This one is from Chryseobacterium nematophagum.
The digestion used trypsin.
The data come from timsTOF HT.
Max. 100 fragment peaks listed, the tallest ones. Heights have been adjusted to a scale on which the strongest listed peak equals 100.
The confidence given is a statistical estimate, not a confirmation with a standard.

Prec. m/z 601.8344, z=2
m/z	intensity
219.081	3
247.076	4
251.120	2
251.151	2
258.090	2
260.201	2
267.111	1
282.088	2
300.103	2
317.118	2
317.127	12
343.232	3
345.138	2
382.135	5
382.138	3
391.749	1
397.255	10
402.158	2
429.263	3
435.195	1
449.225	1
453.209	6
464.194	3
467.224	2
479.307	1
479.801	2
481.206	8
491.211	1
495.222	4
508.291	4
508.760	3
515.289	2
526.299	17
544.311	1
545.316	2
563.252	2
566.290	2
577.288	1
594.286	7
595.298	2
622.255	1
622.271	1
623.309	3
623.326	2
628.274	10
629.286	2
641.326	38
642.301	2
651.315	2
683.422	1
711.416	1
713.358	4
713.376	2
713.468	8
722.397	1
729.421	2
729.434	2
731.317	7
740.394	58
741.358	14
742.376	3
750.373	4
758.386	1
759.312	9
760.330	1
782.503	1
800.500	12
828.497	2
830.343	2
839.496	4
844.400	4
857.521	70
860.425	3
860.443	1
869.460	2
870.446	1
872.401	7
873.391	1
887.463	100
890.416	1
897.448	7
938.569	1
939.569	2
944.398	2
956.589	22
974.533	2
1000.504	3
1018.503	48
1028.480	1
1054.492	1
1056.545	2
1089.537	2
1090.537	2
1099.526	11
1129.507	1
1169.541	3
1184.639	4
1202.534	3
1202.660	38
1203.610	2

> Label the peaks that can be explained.
343.232 [y3 +PVK]; 713.468 [y6 +ITR]; 800.500 [y7 +S]; 857.521 [y8 +G]; 429.263 [y8++]; 956.589 [y9 +V]; 544.311 [y10++ +M]; 247.076 [b2 +DM]; 860.425 [b8]; 1056.545 [b10 +PV]; 782.503 [y7-H2O]; 391.749 [y7-H2O++]; 839.496 [y8-H2O]; 938.569 [y9-H2O]; 939.569 [y9-NH3]; 219.081 [a2]; 1202.660 [prec]

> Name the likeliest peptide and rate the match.
DMVGSITRPVK
Reliability: very strong, 99%

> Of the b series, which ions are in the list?
b2, b8 and b10.

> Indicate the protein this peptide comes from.
Periplasmic beta-glucosidase (bglX, A0A3M7L6Z4), residues 702 to 712.

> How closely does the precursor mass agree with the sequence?
The calculated m/z equals 601.8317; accordingly, the error equals +4.4 ppm.